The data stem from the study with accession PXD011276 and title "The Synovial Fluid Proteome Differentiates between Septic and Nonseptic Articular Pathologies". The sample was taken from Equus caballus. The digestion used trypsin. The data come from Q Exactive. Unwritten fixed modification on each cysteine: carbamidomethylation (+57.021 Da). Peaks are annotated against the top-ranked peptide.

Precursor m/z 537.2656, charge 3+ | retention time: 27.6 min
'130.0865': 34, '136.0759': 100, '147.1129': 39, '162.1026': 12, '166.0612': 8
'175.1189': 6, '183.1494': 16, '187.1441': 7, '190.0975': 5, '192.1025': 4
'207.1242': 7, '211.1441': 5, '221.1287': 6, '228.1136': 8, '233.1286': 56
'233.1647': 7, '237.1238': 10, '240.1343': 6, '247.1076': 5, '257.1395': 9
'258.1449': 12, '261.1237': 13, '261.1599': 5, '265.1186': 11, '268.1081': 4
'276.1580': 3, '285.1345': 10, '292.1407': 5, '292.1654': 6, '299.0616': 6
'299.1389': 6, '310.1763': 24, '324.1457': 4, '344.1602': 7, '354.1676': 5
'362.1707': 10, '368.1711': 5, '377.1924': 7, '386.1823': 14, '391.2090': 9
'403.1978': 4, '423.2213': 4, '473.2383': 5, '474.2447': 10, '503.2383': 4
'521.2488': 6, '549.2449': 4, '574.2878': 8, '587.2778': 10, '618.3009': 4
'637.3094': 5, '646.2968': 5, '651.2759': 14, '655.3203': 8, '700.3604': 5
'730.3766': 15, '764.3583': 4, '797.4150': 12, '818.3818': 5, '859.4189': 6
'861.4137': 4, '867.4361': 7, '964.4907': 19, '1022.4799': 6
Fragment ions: 136.0759 [immonium Y]; 233.1286 [a2]; 147.1129 [y1]; 130.0865 [y1-NH3]; 310.1763 [y2]; 964.4907 [y8]; 730.3766 [y6]; 386.1823 [internal TFH]; 261.1237 [b2]; 258.1449 [internal GVT]; 265.1186 [internal YT]; 362.1707 [b3]; 237.1238 [y3 2+]; 285.1345 [internal FH]; 257.1395 [internal FH-CO]; 391.2090 [internal PHGV]; 574.2878 [y4]; 655.3203 [internal PHGVTY]; 867.4361 [y7]; 344.1602 [b3-H2O]; 292.1654 [y2-H2O]; 240.1343 [internal GVT-H2O]; 368.1711 [internal TFH-H2O]; 292.1407 [internal PHG]; 646.2968 [b5]; 473.2383 [y3]; 247.1076 [internal YT-H2O]; 549.2449 [internal YTFH]; 618.3009 [a5]
Best match: PYTFHPHGVTYYK [firm]
PTMs: none
Elemental formula: C79H104N18O19
Theoretical neutral mass: 1608.7725 Da
Intensity explained: 67%
Bond coverage: 9 of 12
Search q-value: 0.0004
From protein: Ceruloplasmin (CP, F6PQ46)
Residues: 115-127
Protein's organism: Equus caballus